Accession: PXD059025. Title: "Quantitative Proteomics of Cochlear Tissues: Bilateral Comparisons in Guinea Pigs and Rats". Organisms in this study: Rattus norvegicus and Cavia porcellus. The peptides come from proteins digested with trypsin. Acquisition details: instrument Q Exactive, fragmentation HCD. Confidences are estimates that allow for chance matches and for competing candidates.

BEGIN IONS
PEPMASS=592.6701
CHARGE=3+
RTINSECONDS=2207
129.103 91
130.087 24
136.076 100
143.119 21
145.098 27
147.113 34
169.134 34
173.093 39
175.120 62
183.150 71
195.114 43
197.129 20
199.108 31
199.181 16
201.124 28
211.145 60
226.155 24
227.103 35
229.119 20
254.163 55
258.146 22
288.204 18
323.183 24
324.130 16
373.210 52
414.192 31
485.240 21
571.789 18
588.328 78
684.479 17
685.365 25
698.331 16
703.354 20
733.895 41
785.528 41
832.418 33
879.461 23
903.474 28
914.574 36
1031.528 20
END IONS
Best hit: LPVPPLQQSLDHYLR
ID confidence: very strong
Modified residues: none | Chemical formula: C82H130N22O22 | Monoisotopic mass: 1774.9730 Da | Precursor error: +8.7 ppm | Protein's organism: Cavia porcellus | Neutral mass: 1774.988 Da | Order not fixed by the main ion series: L1-P2, P5-Q7, S9-L10, H12-Y13
Peak labels: 136.076 is Imm-Y | 588.328 is y4 | 183.150 is a2 | 175.120 is y1 | 211.145 is b2 | 733.895 is y12^2+ | 903.474 is y7 | 685.365 is y11^2+ | 1031.528 is y8 | 703.354 is y5 | 288.204 is y2 | 571.789 is y9-NH3^2+